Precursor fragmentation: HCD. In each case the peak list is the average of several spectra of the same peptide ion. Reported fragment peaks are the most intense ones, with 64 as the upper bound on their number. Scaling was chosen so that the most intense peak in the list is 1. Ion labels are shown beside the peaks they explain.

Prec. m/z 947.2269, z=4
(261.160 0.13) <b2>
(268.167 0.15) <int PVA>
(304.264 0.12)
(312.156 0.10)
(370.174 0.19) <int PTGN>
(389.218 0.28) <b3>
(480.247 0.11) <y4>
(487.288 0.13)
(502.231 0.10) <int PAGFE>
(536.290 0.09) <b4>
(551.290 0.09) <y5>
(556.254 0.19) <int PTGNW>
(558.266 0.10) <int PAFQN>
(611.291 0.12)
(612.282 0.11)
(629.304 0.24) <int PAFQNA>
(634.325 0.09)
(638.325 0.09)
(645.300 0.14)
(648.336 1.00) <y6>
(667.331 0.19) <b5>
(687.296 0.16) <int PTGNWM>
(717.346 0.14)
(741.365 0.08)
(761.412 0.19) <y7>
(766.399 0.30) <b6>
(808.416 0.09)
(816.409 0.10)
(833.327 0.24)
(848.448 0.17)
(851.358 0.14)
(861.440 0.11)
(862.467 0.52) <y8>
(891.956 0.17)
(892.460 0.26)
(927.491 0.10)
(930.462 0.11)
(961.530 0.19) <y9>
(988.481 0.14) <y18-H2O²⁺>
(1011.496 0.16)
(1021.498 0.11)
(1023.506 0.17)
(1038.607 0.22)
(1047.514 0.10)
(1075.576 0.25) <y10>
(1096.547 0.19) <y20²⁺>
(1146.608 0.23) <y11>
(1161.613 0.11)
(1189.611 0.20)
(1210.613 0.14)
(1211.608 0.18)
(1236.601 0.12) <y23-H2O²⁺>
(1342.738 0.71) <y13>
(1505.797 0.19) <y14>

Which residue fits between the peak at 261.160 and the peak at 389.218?
Here the gap is 128.058, a match for glutamine (Q) with its residue mass of 128.059.

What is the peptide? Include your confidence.
FLQFMVSPAFQNAIPTGNWMYPVANVTLPAGFEK
Confidence: secure

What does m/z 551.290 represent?
For m/z 551.290, the assignment is y5: the last 5 residues (AGFEK), charge 1+.

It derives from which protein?
Thiamine-binding periplasmic protein (thiB, P31550), residues 262 to 295.